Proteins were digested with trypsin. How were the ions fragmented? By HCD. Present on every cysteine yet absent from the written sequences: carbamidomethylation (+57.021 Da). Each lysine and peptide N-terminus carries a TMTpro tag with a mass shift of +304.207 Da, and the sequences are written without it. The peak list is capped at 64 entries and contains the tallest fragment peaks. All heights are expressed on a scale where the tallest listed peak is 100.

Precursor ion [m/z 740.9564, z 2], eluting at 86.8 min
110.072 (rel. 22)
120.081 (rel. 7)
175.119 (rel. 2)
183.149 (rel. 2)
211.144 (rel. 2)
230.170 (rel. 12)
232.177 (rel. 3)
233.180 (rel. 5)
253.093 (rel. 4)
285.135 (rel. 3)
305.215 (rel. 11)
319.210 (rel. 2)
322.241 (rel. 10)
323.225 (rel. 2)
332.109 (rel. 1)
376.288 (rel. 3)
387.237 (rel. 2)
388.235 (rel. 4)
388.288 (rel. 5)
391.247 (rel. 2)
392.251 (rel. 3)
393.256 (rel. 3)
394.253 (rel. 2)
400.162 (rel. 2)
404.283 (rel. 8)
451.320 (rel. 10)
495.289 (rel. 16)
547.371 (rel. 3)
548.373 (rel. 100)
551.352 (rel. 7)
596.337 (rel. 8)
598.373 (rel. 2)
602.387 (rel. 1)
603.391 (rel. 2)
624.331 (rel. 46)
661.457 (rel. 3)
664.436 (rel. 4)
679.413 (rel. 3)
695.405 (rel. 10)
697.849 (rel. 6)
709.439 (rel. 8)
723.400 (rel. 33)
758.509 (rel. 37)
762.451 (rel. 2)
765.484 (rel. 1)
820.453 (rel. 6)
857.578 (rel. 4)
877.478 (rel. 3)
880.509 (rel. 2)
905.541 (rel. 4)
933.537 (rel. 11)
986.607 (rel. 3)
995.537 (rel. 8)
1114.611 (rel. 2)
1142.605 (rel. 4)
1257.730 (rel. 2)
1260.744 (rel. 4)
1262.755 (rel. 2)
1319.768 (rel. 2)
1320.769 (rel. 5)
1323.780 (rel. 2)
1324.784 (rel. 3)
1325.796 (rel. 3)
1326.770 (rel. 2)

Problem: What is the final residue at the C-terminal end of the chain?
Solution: K, lysine.

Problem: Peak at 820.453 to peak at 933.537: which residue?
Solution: The two peaks differ by 113.084; this matches leucine or isoleucine (L/I), residue mass 113.084.

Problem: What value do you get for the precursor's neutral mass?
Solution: 1479.898 Da, which is the difference m/z − 1.00728 multiplied by 2.

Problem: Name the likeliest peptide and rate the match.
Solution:
- W(+3.99)EVPLPK: 0.90

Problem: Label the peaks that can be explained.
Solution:
451.320	y1
548.373	y2
661.457	y3
758.509	y4
857.578	y5
495.289	b1
624.331	b2
723.400	b3
820.453	b4
933.537	b5
596.337	a2
695.405	a3
905.541	a5
183.149	int(PL-CO)
211.144	int(PL)
305.215	intact tag

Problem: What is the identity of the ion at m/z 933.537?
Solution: Ion b5 is the peak at m/z 933.537: the first 5 residues (WEVPL), charge 1+.